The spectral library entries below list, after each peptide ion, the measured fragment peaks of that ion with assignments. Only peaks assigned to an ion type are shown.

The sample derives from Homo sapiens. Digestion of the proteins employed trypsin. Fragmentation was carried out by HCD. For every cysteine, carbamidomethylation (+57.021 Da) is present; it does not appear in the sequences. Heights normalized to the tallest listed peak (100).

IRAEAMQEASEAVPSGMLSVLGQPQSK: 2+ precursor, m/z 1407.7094
198.124 3 int(QP-CO)
226.118 16 int(QP)
234.145 9 y2
253.165 3 b2-NH3
313.150 8 int(PQS)
344.191 2 y3-H2O
345.177 3 y3-NH3
441.247 7 y4-H2O
459.255 100 y4
470.272 6 b4
486.237 4 int(PSGML)
569.306 4 y5-H2O
570.289 7 y5-NH3
587.314 3 y5
644.336 28 y6
672.345 5 b6
757.419 23 y7
800.409 4 b7
856.487 6 y8
929.451 11 b8
943.519 11 y9
1000.488 5 b9
1056.603 5 y10
1087.517 4 b10
1216.561 13 b11
1244.669 3 y12
1259.598 2 a12
1287.600 14 b12
1358.672 22 a13
1386.667 92 b13
1398.703 9 parent-H2O(2+)
1399.201 22 parent-NH3(2+)
1411.725 4 y14-NH3
1428.749 61 y14
1527.823 6 y15
1570.761 3 b15
1598.855 6 y16
1758.824 4 b17
1871.911 6 b18
1958.914 2 b19
2029.999 3 a20
2058.008 8 b20
2171.094 9 b21
2228.088 4 b22
2356.156 24 b23
Est. probability: 99%

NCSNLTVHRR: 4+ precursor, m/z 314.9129
110.072 19 imm. H
112.087 13 imm. R-NH3
133.043 6 imm. C(cam)
157.109 5 y1-H2O
158.093 7 y1-NH3
175.119 41 y1
226.130 9 y3-NH3(2+)
234.643 30 y3(2+)
275.081 24 b2
284.178 76 y4(2+)
325.696 6 y5-H2O(2+)
334.702 100 y5(2+)
362.113 7 b3
391.243 14 y6(2+)
439.751 18 y7-NH3(2+)
448.266 6 y7(2+)
451.253 15 y3-NH3
458.146 13 b4-H2O
476.156 8 b4
483.267 7 y8-NH3(2+)
Est. probability: 99%

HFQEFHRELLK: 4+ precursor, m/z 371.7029
101.072 3 imm. Q
102.056 22 imm. E
110.072 80 imm. H
120.081 100 imm. F
129.103 68 y1-H2O
130.087 48 y1-NH3
147.113 51 y1
257.140 11 a2
260.196 8 y2
285.135 26 b2
314.855 7 y7(3+)
367.445 12 parent-NH3(4+)
367.693 6 parent-NH3(4+) 13C
389.240 9 y6-H2O(2+)
395.180 16 b3-H2O
398.246 19 y6(2+)
471.779 3 y7(2+)
502.323 6 y4
527.291 3 y8-H2O(2+)
536.296 7 y8(2+)
542.236 9 b4
556.261 6 b8(2+)
Est. probability: 99%

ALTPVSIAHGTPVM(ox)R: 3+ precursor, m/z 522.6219
110.072 77 imm. H
157.134 80 a2
169.134 17 int(PV-CO)
173.129 15 int(SI-CO)
175.119 12 y1
185.129 57 b2
197.129 8 int(PV)
201.124 7 int(SI)
268.166 12 b3-H2O
284.160 7 int(PVS)
286.176 18 b3
407.205 9 y7(2+)
427.564 27 y12(3+)
454.278 8 y4-CH4SO
474.268 9 b10(2+)
510.783 13 y10-CH4SO(2+)
516.619 16 parent-H2O(3+)
518.275 17 y4
542.783 39 y10(2+)
560.319 7 y11-CH4SO(2+)
592.318 20 y11(2+)
608.845 24 y12-CH4SO(2+)
612.349 12 y6-CH4SO
631.838 10 y12-H2O(2+)
640.844 100 y12(2+)
659.367 23 y13-CH4SO(2+)
676.346 25 y6
691.367 54 y13(2+)
749.406 7 y7-CH4SO
813.405 21 y7
820.444 10 y8-CH4SO
884.444 14 y8
Est. probability: 99%